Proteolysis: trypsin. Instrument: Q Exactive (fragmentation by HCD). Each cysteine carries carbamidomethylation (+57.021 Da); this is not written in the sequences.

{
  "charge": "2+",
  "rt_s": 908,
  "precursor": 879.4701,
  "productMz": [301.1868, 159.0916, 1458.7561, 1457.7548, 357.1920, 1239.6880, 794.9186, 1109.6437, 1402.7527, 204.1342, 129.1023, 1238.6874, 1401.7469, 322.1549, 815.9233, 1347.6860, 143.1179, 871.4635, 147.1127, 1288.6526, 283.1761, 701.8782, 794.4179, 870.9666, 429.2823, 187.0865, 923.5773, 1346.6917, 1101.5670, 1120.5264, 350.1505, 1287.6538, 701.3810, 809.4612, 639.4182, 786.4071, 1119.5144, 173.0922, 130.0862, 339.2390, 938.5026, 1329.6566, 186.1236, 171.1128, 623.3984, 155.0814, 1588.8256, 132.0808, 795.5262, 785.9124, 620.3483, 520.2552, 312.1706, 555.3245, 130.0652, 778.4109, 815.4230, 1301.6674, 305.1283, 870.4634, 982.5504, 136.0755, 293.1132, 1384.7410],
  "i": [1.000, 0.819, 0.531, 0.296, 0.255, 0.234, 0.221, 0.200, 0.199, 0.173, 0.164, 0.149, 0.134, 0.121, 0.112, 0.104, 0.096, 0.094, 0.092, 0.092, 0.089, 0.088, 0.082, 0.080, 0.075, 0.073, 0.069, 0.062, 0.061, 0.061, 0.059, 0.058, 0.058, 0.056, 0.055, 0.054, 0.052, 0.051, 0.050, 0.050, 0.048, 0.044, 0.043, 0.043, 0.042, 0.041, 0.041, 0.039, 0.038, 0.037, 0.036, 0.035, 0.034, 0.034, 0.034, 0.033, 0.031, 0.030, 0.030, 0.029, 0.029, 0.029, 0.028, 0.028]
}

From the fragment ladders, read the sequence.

The precursor is at m/z 879.4701, its charge is 2+, and its neutral mass is 1756.926 Da.

The y-ion series, read from the C-terminus, with a start of 19.018 (water plus a proton):
y1 147.1127: +128.0949 = K
y2 204.1342: +57.0215 = G
y3 301.1868: +97.0526 = P
y4 429.2823: +128.0955 = K
y6 639.4182: +210.1359 = a gap that may be L/I + P (this step gives no order)
y7 795.5262: +156.1080 = R
y8 923.5773: +128.0511 = Q
y? 1109.6437: +186.0664 = a gap that may be W, or A + D, or E + G (this step gives no order)
y? 1238.6874: +129.0437 = E
y? 1401.7469: +163.0595 = Y
Remainder from the last y ion to MH+: 356.19 = a gap that this step does not resolve

b ladder (N-terminus first), start = proton (1.007):
b2 171.1128: +170.1055 = a gap that may be A + V, or G + L/I (this step gives no order)
b3 357.1920: +186.0792 = W
b4 520.2552: +163.0632 = Y
b? 1119.5144: +599.2592 = a gap that this step does not resolve
b? 1329.6566: +210.1422 = a gap that may be L/I + P (this step gives no order)
b? 1457.7548: +128.0982 = K
From the final b ion to the full peptide (MH+, water subtracted): 282.17 = a gap that this step does not resolve

Together the steps give [gap 170.1055]WYE[gap 186.0664]QR[gap 210.1422]KPGK, with each open stretch written as its mass.

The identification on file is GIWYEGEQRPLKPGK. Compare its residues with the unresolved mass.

Gap 170.1055 -> GI (170.106)
Gap 186.0664 -> GE (186.064)
Gap 210.1422 -> PL (210.137)
Peptide mass: 1756.926 Da (calculated).

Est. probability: 99%
Peak assignments: 147.1127 = y1, 204.1342 = y2, 301.1868 = y3, 429.2823 = y4, 639.4182 = y6, 795.5262 = y7, 923.5773 = y8, 1109.6437 = y10, 555.3245 = y10++, 1238.6874 = y11, 1401.7469 = y12, 701.3810 = y12++, 794.4179 = y13++, 171.1128 = b2, 357.1920 = b3, 520.2552 = b4, 1119.5144 = b9, 1329.6566 = b11, 1457.7548 = b12, 129.1023 = y1-H2O, 130.0862 = y1-NH3, 186.1236 = y2-H2O, 283.1761 = y3-H2O, 143.1179 = a2, 1301.6674 = a11, 870.4634 = parent-H2O++, 155.0814 = internal PG, 293.1132 = internal YE, 322.1549 = internal WY-CO, 339.2390 = internal PLK, 350.1505 = internal WY, 136.0755 = imm Y, 159.0916 = imm W, 701.8782 = y12++ M+1, 1120.5264 = b9 M+1, 1402.7527 = y12 M+1